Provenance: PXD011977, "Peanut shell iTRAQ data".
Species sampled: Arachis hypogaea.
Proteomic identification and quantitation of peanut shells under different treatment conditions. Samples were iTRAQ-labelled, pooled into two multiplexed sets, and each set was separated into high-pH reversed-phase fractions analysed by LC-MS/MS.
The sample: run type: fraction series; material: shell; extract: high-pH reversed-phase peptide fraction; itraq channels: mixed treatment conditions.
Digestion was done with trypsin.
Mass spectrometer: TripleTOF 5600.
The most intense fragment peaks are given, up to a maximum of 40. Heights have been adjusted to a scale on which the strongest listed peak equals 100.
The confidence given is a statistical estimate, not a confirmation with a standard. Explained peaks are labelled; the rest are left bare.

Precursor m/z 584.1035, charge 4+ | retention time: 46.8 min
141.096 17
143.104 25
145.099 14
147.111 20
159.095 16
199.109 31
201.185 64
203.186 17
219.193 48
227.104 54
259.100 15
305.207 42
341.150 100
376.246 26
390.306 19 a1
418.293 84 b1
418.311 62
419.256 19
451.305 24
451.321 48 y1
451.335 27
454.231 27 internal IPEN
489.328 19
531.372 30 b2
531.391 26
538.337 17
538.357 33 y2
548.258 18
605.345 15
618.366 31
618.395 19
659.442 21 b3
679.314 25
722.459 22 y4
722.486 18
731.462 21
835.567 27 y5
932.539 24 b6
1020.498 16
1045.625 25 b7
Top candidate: [+304.2054]-ILQSEGIPENILALSK[+304.2054], probability 0.99
Monoisotopic mass: 2332.3827 Da; Precursor mass error: +0.9 ppm; Cleavages seen: 9 of 15; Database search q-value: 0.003; Stretches of unproven order: S4-G6, P8-I11, A13-L14